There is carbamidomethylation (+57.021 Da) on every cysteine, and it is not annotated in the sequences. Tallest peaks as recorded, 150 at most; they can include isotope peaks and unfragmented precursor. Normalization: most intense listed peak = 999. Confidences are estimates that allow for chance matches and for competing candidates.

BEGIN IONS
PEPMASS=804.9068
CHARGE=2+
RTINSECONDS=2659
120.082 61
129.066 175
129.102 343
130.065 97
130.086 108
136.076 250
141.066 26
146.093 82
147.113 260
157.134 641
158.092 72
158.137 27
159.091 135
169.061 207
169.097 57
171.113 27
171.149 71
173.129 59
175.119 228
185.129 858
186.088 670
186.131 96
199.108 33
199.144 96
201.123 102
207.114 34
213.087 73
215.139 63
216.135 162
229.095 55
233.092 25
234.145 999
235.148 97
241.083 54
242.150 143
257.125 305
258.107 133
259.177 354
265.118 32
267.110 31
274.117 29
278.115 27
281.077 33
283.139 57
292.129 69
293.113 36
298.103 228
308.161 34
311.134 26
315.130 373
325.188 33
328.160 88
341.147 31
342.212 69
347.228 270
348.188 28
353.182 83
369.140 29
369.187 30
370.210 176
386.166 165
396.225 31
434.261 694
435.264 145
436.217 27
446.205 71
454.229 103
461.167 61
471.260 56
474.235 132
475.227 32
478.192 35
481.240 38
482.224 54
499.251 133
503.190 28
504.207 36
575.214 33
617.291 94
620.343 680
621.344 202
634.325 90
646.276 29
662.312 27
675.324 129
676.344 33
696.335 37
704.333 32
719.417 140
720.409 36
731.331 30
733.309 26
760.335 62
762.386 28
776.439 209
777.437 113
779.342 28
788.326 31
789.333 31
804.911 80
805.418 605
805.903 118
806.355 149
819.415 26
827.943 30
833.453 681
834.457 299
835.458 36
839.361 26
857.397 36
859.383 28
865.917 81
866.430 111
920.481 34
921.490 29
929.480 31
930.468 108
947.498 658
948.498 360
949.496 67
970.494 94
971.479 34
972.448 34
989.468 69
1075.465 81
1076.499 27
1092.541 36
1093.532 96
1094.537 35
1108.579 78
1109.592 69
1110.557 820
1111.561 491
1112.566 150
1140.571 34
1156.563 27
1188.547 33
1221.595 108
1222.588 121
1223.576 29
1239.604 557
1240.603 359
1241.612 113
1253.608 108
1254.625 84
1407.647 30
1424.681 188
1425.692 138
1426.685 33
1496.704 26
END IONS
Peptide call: LAGQEYNGGVWSISK
Chance of being right: 0.99
Monoisotopic mass: 1607.7944 Da | Error: +2.9 ppm | Bonds covered: 11 of 14 | Taxon: Frankia alni | Residues the ladder does not order: L1-A2, G8-V10
What each peak is:
y2	234.145
b2	185.129
y10	1110.557
y4	434.261
y8	833.453
y5	620.343
internal GQ	186.088
y9	947.498
a2	157.134
y11	1239.604
y10 isotope	1111.561
internal GQE	315.130
y9 isotope	948.498
y11 isotope	1240.603
y1-H2O	129.102
internal AGQ	257.125
y8 isotope	834.457
y3	347.228
y1	147.113
imm(Y)	136.076
y5 isotope	621.344
y13	1424.681
b4	370.210
internal AG	129.066
internal AGQE	386.166
y2-H2O	216.135
y10 2nd isotope	1112.566
y4 isotope	435.264
b3	242.150
y13 isotope	1425.692
imm(W)	159.091
internal QE	258.107
b5	499.251
internal WSIS	474.235
y12-H2O++	675.324
y11-H2O isotope	1222.588
y11 2nd isotope	1241.612
y1-NH3	130.086
y11-H2O	1221.595
y9-NH3	930.468
internal SI	201.123
y2 isotope	235.148
b2 isotope	186.131
y10-NH3	1093.532
a6	634.325
internal NGGV	328.160
b4-NH3	353.182
internal GQ-CO	158.092
a4	342.212
b10	989.468
y9 2nd isotope	949.496
internal SI-CO	173.129
a5	471.260
internal NGG	229.095
b5-NH3	482.224
b5-H2O	481.240
internal EY	293.113
y8 2nd isotope	835.458
y10-H2O	1092.541
internal GQEY	478.192
y10-NH3 isotope	1094.537
b10-NH3	972.448
y13 2nd isotope	1426.685
internal EY-CO	265.118
y13-NH3++	704.333
y9-H2O	929.480
y13-NH3	1407.647
internal WS	274.117
a2 isotope	158.137
internal YN	278.115
b6	662.312

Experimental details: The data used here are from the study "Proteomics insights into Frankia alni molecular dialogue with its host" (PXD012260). The sample material stems from Frankia alni ACN14a. Sample details: strain: ACN14a. Digest: trypsin. Measured on Q Exactive.